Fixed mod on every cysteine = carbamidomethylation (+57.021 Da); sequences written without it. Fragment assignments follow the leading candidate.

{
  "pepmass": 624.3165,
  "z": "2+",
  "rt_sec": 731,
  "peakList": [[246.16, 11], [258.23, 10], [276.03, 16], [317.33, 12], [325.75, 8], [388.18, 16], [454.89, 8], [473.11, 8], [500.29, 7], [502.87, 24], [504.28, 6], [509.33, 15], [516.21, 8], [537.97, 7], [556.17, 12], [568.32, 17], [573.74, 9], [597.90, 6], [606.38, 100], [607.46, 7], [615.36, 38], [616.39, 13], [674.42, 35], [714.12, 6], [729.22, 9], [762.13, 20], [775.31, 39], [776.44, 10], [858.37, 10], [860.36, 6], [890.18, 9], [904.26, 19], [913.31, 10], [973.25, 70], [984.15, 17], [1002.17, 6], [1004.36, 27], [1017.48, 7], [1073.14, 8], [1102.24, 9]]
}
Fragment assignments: y2 (246.16), y3 (317.33), y4 (388.18), b4 (473.11), y10-H2O(2+) (500.29), y10(2+) (509.33), y5 (516.21), b5-H2O (556.17), parent-H2O(2+) (615.36), y7 (674.42), b7-H2O (714.12), y8 (775.31), y8 M+1 (776.44), b8 (860.36), y9 (904.26), b9-H2O (913.31), y10 (1017.48)
Peptide: ETIETGTQAAAR [0.99]
Modified residues: none | Molecular formula: C50H86N16O21 | Calculated mass: 1246.6153 Da | Mass error: +2.5 ppm | Explained intensity: 38% | Bond coverage: 8 of 11 | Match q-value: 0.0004 | Precursor neutral mass: 1246.618 Da

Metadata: Species of origin: Trichococcus patagoniensis. Conditions of this sample: strain: DSM 18806T; material: cells; treatment: growth at 30 °C; extract: French press lysate, in-gel tryptic digest; fraction: gel slice b. The enzyme used for digestion was trypsin. MS2 spectra: CID, acquired on LTQ Orbitrap. MS2 resolution: low (0.5 m/z tolerance).